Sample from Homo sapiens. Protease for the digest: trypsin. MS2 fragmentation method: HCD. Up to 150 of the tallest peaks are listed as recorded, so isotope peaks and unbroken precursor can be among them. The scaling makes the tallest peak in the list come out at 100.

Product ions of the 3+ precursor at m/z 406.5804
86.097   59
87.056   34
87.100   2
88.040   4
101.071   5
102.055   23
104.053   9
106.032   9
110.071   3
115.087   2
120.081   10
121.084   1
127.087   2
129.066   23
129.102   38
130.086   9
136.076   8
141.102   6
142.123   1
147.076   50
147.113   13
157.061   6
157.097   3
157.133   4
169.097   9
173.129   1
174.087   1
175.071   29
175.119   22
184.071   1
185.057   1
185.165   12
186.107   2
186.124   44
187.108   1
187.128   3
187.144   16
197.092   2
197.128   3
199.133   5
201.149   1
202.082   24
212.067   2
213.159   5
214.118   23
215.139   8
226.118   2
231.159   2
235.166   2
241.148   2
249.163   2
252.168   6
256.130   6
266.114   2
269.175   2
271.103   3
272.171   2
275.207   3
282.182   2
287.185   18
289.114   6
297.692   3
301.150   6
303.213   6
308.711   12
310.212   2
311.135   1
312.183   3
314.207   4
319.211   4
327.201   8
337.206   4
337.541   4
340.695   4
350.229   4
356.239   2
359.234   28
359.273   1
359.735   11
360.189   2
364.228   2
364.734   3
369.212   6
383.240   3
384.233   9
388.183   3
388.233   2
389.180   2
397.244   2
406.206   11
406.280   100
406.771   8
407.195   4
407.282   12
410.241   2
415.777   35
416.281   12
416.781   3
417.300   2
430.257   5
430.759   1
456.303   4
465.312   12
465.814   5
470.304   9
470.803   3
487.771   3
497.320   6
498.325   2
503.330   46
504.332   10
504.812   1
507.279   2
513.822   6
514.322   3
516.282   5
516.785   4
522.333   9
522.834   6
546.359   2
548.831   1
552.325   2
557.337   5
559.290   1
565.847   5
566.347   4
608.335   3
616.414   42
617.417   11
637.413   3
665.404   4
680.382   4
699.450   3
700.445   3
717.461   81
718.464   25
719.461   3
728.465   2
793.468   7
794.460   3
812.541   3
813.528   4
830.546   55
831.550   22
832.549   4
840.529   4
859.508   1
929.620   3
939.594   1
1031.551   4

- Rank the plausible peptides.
  SSNVLTLSLKR
Estimated confidence: 99%

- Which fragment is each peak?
  86.10 -> L/I immonium; 87.06 -> N immonium; 87.10 -> L/I immonium 13C; 147.08 -> a2+; 157.06 -> b2-H2O+; 174.09 -> SN-CO internal; 175.07 -> b2+; 175.12 -> y1+; 184.07 -> SN-H2O internal; 185.17 -> VL-CO internal; 186.12 -> NV-CO internal; 187.13 -> NV-CO internal 13C; 187.14 -> LT-CO internal; 197.13 -> LT-H2O internal; 202.08 -> SN internal; 213.16 -> VL internal; 214.12 -> NV internal; 215.14 -> LT internal; 252.17 -> y4++; 271.10 -> b3-H2O+; 289.11 -> b3+; 301.15 -> SNV internal; 303.21 -> y2+; 308.71 -> y5++; 314.21 -> VLT internal; 327.20 -> NVL internal; 350.23 -> y6-H2O++; 359.23 -> y6++; 359.74 -> y6++ 13C; 360.19 -> a4+; 388.18 -> b4+; 415.78 -> y7++; 416.28 -> y7++ 13C; 416.78 -> y7++ 13C2; 456.30 -> y8-H2O++; 465.31 -> y8++; 465.81 -> y8++ 13C; 503.33 -> y4+; 504.33 -> y4+ 13C; 513.82 -> y9-NH3++; 514.32 -> y9-NH3++ 13C; 522.33 -> y9++; 522.83 -> y9++ 13C; 557.34 -> y10-NH3++; 565.85 -> y10++; 566.35 -> y10++ 13C; 616.41 -> y5+; 617.42 -> y5+ 13C; 699.45 -> y6-H2O+; 717.46 -> y6+; 718.46 -> y6+ 13C; 719.46 -> y6+ 13C2; 812.54 -> y7-H2O+; 830.55 -> y7+; 831.55 -> y7+ 13C; 832.55 -> y7+ 13C2; 929.62 -> y8+

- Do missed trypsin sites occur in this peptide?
  1 missed, following K10.

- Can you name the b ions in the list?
  b2, b3 and b4.